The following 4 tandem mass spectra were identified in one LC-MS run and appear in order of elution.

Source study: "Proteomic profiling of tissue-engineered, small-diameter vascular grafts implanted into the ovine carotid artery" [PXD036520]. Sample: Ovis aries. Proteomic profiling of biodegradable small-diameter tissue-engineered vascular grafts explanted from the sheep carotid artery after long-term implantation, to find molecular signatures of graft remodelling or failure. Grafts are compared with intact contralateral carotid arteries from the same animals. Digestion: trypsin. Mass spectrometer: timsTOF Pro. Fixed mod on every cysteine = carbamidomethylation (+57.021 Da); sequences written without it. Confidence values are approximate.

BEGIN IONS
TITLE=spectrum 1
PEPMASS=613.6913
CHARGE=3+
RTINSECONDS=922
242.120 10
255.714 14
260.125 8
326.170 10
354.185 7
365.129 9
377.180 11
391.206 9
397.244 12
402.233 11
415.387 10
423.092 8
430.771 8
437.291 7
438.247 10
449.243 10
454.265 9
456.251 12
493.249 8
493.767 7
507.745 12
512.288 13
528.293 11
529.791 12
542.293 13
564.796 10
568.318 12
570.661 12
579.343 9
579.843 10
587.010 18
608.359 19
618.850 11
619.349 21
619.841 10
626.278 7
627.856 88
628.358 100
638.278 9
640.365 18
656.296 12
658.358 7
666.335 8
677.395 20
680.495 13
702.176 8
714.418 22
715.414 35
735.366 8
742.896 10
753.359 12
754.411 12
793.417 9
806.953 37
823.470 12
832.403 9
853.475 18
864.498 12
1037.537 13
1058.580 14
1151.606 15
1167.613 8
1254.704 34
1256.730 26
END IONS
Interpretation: LLTSAVPVESKPSKPSAK (fairly confident, 90%)
Modifications: none; Elemental formula: C82H143N21O26; Precursor mass error: +0.4 ppm; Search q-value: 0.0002
Fragment annotation: y4 402.233 | y7 714.418 | y10 1058.580 | y10²⁺ 529.791 | y12 1254.704 | y12²⁺ 627.856 | y13²⁺ 677.395 | y16²⁺ 806.953 | y12-H2O²⁺ 618.850 | y12-NH3²⁺ 619.349 | b4-H2O 397.244 | internal TSA 260.125 | internal PVE 326.170 | y12²⁺ M+1 628.358

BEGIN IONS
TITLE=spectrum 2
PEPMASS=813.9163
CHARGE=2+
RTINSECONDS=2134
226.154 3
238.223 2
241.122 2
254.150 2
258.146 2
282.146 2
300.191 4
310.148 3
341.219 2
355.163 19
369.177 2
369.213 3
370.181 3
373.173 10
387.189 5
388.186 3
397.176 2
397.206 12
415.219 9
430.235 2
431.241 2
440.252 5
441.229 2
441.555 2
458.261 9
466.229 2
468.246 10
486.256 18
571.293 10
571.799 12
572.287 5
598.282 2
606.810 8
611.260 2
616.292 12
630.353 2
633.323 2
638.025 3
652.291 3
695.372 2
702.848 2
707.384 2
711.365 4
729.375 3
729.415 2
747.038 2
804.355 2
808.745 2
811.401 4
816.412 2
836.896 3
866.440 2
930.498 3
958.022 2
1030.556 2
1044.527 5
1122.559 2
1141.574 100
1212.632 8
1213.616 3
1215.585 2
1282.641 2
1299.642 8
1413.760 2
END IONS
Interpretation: VDISAPDLSIEGPEGK (confident, 99%)
Modifications: none; Elemental formula: C70H115N17O27; Precursor mass error: +2.0 ppm; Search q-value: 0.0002
Fragment annotation: y4 430.235 | y6 616.292 | y7 729.375 | y8 816.412 | y10 1044.527 | y11 1141.574 | y11²⁺ 571.293 | y12²⁺ 606.810 | y13 1299.642 | b4 415.219 | b5 486.256 | y6-H2O 598.282 | y7-H2O 711.365 | b4-H2O 397.206 | b5-H2O 468.246 | b11-H2O 1122.559 | a3 300.191 | a5 458.261 | internal ISAP 369.213 | internal DISA 387.189 | y11²⁺ M+1 571.799

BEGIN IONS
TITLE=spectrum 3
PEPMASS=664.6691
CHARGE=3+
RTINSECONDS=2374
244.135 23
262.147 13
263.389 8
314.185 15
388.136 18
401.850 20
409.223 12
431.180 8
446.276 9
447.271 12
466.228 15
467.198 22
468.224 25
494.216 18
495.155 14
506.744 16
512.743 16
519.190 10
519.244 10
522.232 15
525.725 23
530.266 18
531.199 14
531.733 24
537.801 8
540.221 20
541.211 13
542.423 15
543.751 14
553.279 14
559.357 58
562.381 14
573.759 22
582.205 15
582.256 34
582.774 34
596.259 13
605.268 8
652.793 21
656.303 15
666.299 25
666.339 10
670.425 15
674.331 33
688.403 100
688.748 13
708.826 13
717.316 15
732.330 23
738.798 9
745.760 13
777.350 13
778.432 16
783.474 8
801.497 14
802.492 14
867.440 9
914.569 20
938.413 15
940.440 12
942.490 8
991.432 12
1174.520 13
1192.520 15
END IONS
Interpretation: AMKGAGTDEGCLIEILASR (fairly confident, 90%)
Modifications: only the fixed ones; Elemental formula: C82H142N24O29S2; Precursor mass error: +1.9 ppm; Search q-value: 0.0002
Fragment annotation: y2 262.147 | y4 446.276 | y5 559.357 | y6 688.403 | y7 801.497 | y8 914.569 | y9²⁺ 537.801 | b8 732.330 | b12²⁺ 596.259 | b13²⁺ 652.793 | b14²⁺ 717.316 | y7-H2O 783.474 | b11-NH3²⁺ 531.199

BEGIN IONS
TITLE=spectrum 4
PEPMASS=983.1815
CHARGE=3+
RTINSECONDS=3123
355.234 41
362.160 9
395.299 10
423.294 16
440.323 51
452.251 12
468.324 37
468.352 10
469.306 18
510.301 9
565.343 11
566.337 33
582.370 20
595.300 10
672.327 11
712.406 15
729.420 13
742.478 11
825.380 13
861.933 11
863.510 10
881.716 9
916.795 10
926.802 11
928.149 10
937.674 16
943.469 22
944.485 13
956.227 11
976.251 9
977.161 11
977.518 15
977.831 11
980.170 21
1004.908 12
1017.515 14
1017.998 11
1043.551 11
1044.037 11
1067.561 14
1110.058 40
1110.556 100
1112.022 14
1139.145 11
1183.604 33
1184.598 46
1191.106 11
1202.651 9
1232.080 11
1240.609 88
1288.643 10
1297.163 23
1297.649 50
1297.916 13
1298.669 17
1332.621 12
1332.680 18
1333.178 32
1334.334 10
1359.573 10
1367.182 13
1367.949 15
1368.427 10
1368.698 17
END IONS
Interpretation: LGLALNFSVFYYEILNSPEKACSLAK (fairly confident, 90%)
Modifications: only the fixed ones; Elemental formula: C137H211N31O39S; Precursor mass error: +0.9 ppm; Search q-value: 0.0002
Fragment annotation: y15²⁺ 861.933 | y16²⁺ 943.469 | y19²⁺ 1110.058 | y20²⁺ 1183.604 | y21²⁺ 1240.609 | y22²⁺ 1297.163 | y23²⁺ 1332.680 | b4 355.234 | b5 468.324 | b6 582.370 | b7 729.420 | y21-NH3²⁺ 1232.080 | y22-NH3²⁺ 1288.643 | b6-NH3 565.343 | b7-NH3 712.406 | a5 440.323 | precursor-H2O³⁺ 977.161 | precursor-NH3³⁺ 977.518 | y19²⁺ M+1 1110.556 | y23²⁺ M+1 1333.178